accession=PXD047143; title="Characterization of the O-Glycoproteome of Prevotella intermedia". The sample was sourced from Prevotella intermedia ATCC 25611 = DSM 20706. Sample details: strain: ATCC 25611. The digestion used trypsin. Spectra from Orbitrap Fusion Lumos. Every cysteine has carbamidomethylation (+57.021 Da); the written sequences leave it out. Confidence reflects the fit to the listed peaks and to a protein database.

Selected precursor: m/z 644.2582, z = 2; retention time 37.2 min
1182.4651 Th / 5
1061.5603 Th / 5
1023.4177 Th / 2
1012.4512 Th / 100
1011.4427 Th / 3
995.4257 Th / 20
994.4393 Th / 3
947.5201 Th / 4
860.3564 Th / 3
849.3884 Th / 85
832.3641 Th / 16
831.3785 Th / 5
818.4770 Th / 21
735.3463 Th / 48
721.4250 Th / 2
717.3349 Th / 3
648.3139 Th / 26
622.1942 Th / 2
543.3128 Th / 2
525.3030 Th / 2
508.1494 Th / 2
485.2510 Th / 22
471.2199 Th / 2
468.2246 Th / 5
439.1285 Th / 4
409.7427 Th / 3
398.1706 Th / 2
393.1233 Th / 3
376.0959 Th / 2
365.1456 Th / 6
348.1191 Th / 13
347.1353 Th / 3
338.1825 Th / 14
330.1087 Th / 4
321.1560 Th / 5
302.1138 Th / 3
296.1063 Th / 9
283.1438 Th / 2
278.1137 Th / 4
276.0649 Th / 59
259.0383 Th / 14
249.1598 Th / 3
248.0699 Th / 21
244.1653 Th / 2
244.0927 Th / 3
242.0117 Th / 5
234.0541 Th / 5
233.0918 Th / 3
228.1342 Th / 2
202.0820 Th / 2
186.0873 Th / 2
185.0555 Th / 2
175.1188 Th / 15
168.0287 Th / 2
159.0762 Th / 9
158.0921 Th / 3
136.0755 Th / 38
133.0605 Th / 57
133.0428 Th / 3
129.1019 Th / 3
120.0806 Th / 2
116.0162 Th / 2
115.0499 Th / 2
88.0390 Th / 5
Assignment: DCYNSYFYR (prob. 0.99)
Modified residues: only the fixed ones
Formula: C58H74N14O18S
Precursor mass error: -0.6 ppm
Backbone bonds with an ion: 7 of 8
Observed mass: 1286.502 Da
Fragment annotation:
88.04 a1
120.08 imm F
133.04 imm C(cam)
136.08 imm Y
158.09 y1-NH3
175.12 y1
202.08 internal NS
248.07 a2
276.06 b2
278.11 internal YN
321.16 y2-NH3
338.18 y2
347.14 internal YNS-H2O
365.15 internal YNS
398.17 internal SYF
439.13 b3
468.22 y3-NH3
485.25 y3
622.19 b5-H2O
648.31 y4
717.33 y5-H2O
735.35 y5
831.38 y6-H2O
832.36 y6-NH3
849.39 y6
994.44 y7-H2O
995.43 y7-NH3
1012.45 y7
Likely co-fragmented peptide: AGVNEPTAALAFK, 2+, precursor 644.85. Ions: b3 228.13, b5 471.22, y7 721.43, y8 818.48, y9 947.52, y10 1061.56